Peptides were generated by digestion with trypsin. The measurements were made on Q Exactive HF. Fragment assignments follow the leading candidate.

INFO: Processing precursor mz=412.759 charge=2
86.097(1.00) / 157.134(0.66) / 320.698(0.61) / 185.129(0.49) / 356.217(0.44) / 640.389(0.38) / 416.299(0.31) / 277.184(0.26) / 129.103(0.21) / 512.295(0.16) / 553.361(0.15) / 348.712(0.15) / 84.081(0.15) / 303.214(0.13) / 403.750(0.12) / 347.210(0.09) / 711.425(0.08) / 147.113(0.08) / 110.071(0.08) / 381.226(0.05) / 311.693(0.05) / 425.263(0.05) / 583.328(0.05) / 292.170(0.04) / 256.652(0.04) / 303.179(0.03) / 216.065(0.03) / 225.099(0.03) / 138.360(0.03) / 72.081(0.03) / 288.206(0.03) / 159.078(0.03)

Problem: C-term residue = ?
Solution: K = lysine.

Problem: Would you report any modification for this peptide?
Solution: No reportable modification.

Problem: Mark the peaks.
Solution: y1 +K at 147.113 | y2 +R at 303.214 | y3 +L at 416.299 | y4 +H at 553.361 | y4²⁺ at 277.184 | y5 +S at 640.389 | y5²⁺ at 320.698 | y6 +A at 711.425 | y6²⁺ at 356.217 | b2 +LA at 185.129 | y1-H2O at 129.103 | y5-H2O²⁺ at 311.693 | y6-H2O²⁺ at 347.210 | a2 at 157.134 | p-H2O²⁺ at 403.750 | internal AS at 159.078 | internal SH at 225.099 | imm K-NH3 at 84.081 | imm L/I at 86.097 | imm H at 110.071

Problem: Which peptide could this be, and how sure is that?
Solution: {"LASHLRK": 0.99}

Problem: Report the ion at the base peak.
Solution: It is imm L/I at m/z 86.097: the immonium ion of leucine or isoleucine.

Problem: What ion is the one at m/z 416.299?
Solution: Peak m/z 416.299 -> y3: the last 3 residues (LRK), charge 1+.